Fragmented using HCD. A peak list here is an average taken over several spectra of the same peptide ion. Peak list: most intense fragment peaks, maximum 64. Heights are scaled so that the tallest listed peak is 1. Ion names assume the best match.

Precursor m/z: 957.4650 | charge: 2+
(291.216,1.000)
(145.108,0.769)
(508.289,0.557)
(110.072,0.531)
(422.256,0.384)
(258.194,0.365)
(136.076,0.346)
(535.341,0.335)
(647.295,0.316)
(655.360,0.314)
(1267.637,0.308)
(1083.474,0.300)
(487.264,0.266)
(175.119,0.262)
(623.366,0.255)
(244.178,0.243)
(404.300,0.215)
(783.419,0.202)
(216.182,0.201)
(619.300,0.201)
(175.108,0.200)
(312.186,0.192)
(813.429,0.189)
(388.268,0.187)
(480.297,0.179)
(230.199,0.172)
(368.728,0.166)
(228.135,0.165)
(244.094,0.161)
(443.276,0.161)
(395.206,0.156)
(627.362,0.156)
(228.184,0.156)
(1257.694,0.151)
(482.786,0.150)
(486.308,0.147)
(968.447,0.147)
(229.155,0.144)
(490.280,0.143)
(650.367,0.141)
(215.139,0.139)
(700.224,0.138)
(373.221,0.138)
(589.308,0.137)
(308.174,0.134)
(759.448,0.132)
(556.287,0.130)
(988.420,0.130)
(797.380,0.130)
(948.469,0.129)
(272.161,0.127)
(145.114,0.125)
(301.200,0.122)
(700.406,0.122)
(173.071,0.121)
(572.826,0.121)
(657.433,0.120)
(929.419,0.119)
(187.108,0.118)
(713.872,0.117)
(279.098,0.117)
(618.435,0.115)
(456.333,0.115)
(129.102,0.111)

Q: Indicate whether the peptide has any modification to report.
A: Yes, it carries an iTRAQ 4-plex tag on the N-terminus, carbamidomethylation on C4 and an iTRAQ 4-plex tag on K13.

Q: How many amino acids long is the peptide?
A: The peptide is 13 residues long.

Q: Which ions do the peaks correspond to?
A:
136.076 → imm(Y)
145.108 → cleaved tag
216.182 → a1
244.178 → b1
291.216 → y1
373.221 → b2
422.256 → y2
487.264 → b3
535.341 → y3
619.300 → a4
647.295 → b4
650.367 → y4
813.429 → y5
948.469 → parent-H2O^2
988.420 → b7
1267.637 → y9

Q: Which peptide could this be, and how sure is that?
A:
1. (itraq4)-VENC(cam)PDELYDIMK(itraq4): confident, 99%

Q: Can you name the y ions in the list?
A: y1, y2, y3, y4, y5 and y9.

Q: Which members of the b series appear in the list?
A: b1, b2, b3, b4 and b7.

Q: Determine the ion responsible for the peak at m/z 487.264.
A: The ion at m/z 487.264 is b3, corresponding to the first 3 residues (VEN), charge 1+.